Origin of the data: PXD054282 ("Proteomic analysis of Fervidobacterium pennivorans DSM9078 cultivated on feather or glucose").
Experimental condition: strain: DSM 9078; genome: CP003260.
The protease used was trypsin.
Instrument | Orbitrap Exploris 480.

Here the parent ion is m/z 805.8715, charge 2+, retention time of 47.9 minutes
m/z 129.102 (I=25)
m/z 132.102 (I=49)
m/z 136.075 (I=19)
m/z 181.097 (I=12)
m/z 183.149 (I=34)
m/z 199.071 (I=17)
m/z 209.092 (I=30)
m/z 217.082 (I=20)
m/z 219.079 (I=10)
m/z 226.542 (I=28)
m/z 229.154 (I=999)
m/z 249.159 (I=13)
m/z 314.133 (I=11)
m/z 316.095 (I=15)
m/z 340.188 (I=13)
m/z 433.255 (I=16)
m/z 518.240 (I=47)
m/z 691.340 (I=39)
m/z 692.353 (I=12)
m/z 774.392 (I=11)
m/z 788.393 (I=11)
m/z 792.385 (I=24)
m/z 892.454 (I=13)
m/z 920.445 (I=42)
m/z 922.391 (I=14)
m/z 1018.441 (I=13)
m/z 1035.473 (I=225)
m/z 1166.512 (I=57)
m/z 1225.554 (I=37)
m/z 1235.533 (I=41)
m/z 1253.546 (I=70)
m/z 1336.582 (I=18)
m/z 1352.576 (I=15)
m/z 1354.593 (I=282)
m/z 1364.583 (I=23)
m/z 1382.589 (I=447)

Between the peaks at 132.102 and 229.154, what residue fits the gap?
The spacing comes out at 97.052. That corresponds to proline (P), residue mass 97.053.

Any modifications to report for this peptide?
Negative.

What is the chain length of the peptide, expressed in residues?
A total of 13 residues.

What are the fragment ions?
  229.154 y2
  1382.589 b11
  1354.593 a11
  1035.473 b8
  1253.546 b10
  1166.512 b9
  132.102 y1
  518.240 b8++
  920.445 b7
  1235.533 b10-H2O
  691.340 b5
  1225.554 a10
  792.385 b6
  1364.583 b11-H2O
  217.082 internal SE
  136.075 Y immonium
  199.071 internal SE-H2O
  433.255 b3
  249.159 a2
  340.188 y3-H2O
  892.454 a7
  1018.441 b8-NH3
  314.133 internal SEP
  219.079 internal MS

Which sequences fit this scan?
IYREETQDMSEPI
Posterior probability: 99%